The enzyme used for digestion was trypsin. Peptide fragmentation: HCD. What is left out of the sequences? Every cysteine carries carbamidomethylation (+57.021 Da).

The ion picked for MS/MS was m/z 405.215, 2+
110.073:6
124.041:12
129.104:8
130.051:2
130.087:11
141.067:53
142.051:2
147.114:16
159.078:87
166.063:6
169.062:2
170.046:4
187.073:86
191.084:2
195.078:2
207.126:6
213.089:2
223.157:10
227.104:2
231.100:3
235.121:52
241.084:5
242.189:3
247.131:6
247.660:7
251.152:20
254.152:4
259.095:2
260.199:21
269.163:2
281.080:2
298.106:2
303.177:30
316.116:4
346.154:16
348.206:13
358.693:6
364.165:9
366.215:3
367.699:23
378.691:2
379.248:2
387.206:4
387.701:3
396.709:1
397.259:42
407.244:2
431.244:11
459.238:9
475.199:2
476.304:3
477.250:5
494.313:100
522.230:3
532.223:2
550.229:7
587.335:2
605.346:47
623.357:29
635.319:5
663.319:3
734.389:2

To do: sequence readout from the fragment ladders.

Precursor at m/z 405.215 and 2+, hence neutral mass 808.415 Da.

y series, read from the C-terminus, beginning at water plus a proton (19.018):
y1 147.114: +128.096 = K
y2 260.199: +113.085 = L/I
y3 397.259: +137.060 = H
y4 494.313: +97.054 = P
y5 623.357: +129.044 = E
Gap between the last y ion and the whole peptide (MH+): 186.07 = a gap that could be W, or A + D, or E + G

b ladder, starting at 1.007 for a proton, read from the N-terminus:
b(n) 187.073: +186.066 = a gap that could be W, or A + D, or E + G
b(n) 316.116: +129.043 = E
b(n) 550.229: +234.113 = a gap that could be A + Y, or F + S, or H + P
b(n) 663.319: +113.090 = L/I
Subtract the last b ion from the whole peptide (MH+, less water): 128.09 = K

Reading, N- to C-terminus: <186.066>EPHLK (unresolved stretches are given as masses). Each L may be isoleucine.

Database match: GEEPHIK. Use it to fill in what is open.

GE accounts for the 186.066 gap (calc. 186.064).
Calculated mass 808.408 Da; observed 808.415 Da.

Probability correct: 0.98
Peak identities: {"y1": 147.114, "y2": 260.199, "y3": 397.259, "y4": 494.313, "y4 2+": 247.660, "y5": 623.357, "b2": 187.073, "b3": 316.116, "b5": 550.229, "b6": 663.319, "y1-H2O": 129.104, "y1-NH3": 130.087, "y2-H2O": 242.189, "y3-H2O": 379.248, "y4-H2O": 476.304, "y5-H2O": 605.346, "y5-H2O 2+": 303.177, "y6-H2O": 734.389, "y6-H2O 2+": 367.699, "b2-H2O": 169.062, "b3-H2O": 298.106, "b5-H2O": 532.223, "a2": 159.078, "a6": 635.319, "int PH-CO": 207.126, "int HI-CO": 223.157, "int EP": 227.104, "int EE-CO": 231.100, "int PH": 235.121, "int EE-H2O": 241.084, "int HI": 251.152, "int EE": 259.095, "int EPH-H2O": 346.154, "int PHI": 348.206, "int EPH": 364.165, "int EPHI": 477.250, "imm. H": 110.073}